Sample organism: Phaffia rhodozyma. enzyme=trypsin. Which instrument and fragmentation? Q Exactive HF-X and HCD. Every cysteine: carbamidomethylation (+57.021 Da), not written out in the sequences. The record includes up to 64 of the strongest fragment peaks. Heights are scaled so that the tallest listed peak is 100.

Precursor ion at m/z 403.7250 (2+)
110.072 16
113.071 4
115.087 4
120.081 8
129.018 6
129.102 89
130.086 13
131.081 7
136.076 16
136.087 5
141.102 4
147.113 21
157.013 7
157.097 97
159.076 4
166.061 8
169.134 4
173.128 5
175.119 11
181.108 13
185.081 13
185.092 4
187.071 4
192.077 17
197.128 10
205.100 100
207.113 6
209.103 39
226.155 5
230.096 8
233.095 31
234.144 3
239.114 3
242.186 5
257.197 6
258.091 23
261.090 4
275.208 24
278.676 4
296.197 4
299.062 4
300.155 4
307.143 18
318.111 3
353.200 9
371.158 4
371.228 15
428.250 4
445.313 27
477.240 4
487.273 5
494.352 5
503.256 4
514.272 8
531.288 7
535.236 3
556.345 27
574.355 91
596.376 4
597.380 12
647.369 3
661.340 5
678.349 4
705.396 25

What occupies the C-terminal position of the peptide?
Lysine, i.e. K.

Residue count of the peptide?
7 residues in total.

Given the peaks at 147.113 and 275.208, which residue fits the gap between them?
The difference is 128.095, which corresponds to lysine (K), residue mass 128.095.

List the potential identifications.
TMEGIKK (99%)

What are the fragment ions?
y1-H2O (129.102), y1-NH3 (130.086), y1 (147.113), a2 (205.100), b2 (233.095), y2-H2O (257.197), y2 (275.208), y5-H2O^2 (278.676), internal EGI (300.155), internal MEG (318.111), y6^2 (353.200), internal EGIK (428.250), y4 (445.313), y5-H2O (556.345), y5 (574.355), y6 (705.396)

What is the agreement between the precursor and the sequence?
By calculation the m/z is 403.7257, which means an error of -1.6 ppm.

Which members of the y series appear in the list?
y1, y2, y4, y5 and y6.

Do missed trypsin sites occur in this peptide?
Missed cleavage count: 1; located after K6.